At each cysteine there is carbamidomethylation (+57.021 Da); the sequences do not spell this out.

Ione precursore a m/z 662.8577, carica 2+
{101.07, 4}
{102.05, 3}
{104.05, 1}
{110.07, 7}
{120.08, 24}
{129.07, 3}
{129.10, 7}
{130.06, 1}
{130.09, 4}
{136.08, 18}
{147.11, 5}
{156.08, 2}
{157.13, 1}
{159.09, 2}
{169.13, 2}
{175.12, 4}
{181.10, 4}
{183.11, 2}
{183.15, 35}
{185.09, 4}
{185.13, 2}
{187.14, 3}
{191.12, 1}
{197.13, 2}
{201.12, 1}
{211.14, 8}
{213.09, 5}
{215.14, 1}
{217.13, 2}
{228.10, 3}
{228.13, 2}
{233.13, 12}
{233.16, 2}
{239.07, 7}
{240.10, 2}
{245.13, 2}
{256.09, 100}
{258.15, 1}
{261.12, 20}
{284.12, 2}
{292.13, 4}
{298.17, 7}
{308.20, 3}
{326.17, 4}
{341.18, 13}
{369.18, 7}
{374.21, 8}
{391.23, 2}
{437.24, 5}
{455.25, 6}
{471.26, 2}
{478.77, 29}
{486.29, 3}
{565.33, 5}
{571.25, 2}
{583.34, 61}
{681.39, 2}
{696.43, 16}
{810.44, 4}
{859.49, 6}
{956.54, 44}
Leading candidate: [Carbamyl]-DPIPYLPPLEK
Confidence: 99%
Mods: carbamylation on the N-terminus
Molecular formula: C63H97N13O18
Monoisotopic mass: 1323.7075 Da
Precursor error: -5.0 ppm
Explained intensity: 77%
Bonds covered: 7 of 10
From protein: U1 small nuclear ribonucleoprotein 70 kDa (SNRNP70, P08621)
Residues: 17-27
Observed mass: 1323.701 Da
Fragment annotation:
256.09,b2
583.34,y5
956.54,y8
183.15,internal-PI-CO
478.77,y8^2+
261.12,internal-PY
136.08,Y immonium
696.43,y6
341.18,a3
233.13,internal-PY-CO
374.21,internal-IPY
211.14,internal-PI
369.18,b3
129.10,y1-H2O
859.49,y7
147.11,y1
437.24,internal-PPLE
565.33,y5-H2O
130.09,y1-NH3
486.29,y4
228.10,a2
102.05,E immonium
308.20,internal-PIP
471.26,internal-PIPY
681.39,internal-PIPYLP
258.15,y2-H2O

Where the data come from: The biological material was derived from Homo sapiens. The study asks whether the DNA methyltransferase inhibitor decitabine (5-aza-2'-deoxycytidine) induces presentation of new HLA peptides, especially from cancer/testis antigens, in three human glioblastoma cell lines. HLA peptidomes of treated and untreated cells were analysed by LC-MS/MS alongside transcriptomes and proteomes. Experimental condition: material: glioblastoma cell line cells. For these spectra the fragmentation method was HCD.